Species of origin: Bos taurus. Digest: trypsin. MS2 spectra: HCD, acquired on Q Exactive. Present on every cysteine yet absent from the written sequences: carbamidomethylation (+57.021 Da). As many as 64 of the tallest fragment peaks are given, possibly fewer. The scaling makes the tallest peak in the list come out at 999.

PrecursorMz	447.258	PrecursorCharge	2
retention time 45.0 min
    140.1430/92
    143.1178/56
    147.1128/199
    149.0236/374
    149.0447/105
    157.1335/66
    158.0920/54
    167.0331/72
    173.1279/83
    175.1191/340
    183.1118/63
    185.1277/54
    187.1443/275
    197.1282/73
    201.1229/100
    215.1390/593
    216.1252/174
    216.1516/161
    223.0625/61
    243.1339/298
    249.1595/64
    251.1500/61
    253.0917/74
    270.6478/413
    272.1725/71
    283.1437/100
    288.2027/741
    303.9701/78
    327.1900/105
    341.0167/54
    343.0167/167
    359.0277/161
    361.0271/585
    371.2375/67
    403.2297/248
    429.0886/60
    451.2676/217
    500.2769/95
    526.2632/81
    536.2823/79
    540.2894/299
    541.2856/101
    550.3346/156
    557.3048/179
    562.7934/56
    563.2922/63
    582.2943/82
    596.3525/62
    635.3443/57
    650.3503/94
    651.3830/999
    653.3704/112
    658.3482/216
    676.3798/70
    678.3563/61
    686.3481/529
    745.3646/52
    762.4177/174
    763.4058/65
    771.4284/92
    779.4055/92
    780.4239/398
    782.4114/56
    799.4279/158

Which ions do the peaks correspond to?
175.1191 y1+, 288.2027 y2+, 451.2676 y3+, 550.3346 y4+, 651.3830 y5+, 780.4239 y6+, 243.1339 b2+, 158.0920 y1-NH3+, 762.4177 y6-H2O+, 763.4058 y6-NH3+, 215.1390 a2+

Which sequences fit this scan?
IETVYIR [99%]
Another precursor seems to contribute: RTLEGELHDLR, 3+, precursor 446.91. Ions: 371.2375 b3+, 403.2297 y3+, 540.2894 y4+, 557.3048 b5+, 653.3704 y5+, 686.3481 b6+, 782.4114 y6+, 799.4279 b7+